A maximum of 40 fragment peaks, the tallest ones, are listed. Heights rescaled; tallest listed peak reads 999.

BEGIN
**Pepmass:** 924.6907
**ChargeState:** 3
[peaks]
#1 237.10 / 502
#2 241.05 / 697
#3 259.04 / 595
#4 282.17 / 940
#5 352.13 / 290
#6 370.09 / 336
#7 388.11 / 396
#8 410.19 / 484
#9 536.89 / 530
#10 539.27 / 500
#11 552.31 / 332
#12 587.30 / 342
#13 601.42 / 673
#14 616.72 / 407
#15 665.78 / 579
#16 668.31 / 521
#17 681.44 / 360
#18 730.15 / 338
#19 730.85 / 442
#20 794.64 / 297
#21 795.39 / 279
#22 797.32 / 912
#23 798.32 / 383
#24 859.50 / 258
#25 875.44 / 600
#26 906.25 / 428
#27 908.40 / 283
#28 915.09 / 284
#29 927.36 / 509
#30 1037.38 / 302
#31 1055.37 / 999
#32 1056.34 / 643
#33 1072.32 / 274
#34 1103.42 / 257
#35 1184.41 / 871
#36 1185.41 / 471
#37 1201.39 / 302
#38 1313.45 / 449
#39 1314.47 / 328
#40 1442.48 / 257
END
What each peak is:
237.10 → b2
282.17 → y2
352.13 → b3
410.19 → y3
536.89 → b8^2
539.27 → y4
552.31 → b9-98^2
587.30 → b5-98
601.42 → b9^2
616.72 → b10-98^2
665.78 → b10^2
668.31 → y5
681.44 → b11-98^2
730.15 → b11^2
794.64 → b12^2
797.32 → y6
798.32 → y6 13C
859.50 → b13^2
908.40 → y7-18
915.09 → y14^2 or b14-18^2
1055.37 → y8
1056.34 → y8 13C
1072.32 → b8
1103.42 → b9-98
1184.41 → y9
1185.41 → y9 13C
1201.39 → b9
1313.45 → y10
1314.47 → y10 13C
1442.48 → y11
Ranked matches:
1) VHDR[Label:13C(6)15N(4)]S[Phospho]EEEEEEEEEEEEEQPR[Label:13C(6)15N(4)], 99%
Calculated mass: 2771.0470 Da
Cleavages seen: 13 of 20
Organism: Homo sapiens
Neutral mass: 2771.050 Da

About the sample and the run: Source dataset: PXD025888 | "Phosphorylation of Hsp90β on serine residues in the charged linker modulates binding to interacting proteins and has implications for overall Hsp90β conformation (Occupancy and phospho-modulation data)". The origin of the sample is Homo sapiens. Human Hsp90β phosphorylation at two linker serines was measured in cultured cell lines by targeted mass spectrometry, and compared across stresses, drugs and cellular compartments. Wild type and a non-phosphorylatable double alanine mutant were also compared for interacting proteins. Instrument = Orbitrap Fusion. Fragment tolerance: 0.5 m/z.